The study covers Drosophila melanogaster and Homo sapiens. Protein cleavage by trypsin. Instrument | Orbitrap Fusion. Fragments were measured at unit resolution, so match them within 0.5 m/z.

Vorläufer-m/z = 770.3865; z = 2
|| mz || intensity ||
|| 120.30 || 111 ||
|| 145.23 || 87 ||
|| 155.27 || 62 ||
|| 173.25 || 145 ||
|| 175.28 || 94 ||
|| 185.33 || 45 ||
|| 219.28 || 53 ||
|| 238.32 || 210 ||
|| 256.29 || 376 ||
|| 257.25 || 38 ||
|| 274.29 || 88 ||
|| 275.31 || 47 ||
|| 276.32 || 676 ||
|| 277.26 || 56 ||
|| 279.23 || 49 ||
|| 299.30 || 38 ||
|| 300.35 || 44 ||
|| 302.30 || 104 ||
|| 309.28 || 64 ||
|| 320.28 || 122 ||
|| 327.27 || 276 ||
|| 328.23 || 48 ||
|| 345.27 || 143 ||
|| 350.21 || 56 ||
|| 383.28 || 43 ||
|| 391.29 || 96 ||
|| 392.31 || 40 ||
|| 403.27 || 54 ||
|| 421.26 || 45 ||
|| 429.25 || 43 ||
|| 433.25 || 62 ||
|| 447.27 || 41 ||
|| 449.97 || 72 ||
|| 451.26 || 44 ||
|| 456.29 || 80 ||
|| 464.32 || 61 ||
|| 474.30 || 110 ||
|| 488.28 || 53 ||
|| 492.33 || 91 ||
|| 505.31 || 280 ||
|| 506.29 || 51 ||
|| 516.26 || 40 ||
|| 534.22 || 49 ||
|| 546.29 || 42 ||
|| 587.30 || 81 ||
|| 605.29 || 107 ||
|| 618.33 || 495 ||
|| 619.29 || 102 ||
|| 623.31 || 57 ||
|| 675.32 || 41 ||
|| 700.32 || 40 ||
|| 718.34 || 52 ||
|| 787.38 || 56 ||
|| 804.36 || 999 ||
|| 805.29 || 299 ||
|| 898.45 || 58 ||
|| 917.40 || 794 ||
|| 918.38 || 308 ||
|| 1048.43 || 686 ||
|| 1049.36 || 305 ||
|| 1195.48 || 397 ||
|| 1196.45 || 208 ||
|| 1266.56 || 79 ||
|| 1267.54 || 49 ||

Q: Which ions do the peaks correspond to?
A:
y1	175.28
y2	276.32
y3	391.29
y4	505.31
y5	618.33
y6	804.36
y7	917.40
y8	1048.43
y9	1195.48
y10	1266.56
b2	173.25
b3	274.29
b4	345.27
b5	492.33
b6	623.31
y4-NH3	488.28
y6-NH3	787.38
b2-H2O	155.27
b3-H2O	256.29
b4-H2O	327.27
b5-H2O	474.30
b6-H2O	605.29
b7-H2O	718.34
a2	145.23
a5	464.32
immonium F	120.30
y4 13C	506.29
y5 13C	619.29
y6 13C	805.29
y7 13C	918.38
y8 13C	1049.36
y9 13C	1196.45
y10 13C	1267.54

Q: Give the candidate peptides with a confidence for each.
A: ATTAFMLWLNDTR
ID confidence: 99%
Close rivals: none close

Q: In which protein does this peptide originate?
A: FACT complex subunit Ssrp1 (Ssrp, Q05344, Drosophila melanogaster), residues 558 to 570.

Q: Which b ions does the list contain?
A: b2, b3, b4, b5 and b6.

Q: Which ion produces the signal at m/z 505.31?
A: Peak m/z 505.31 -> y4: the last 4 residues (NDTR), charge 1+.

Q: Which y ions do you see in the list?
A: y1, y2, y3, y4, y5, y6, y7, y8, y9 and y10.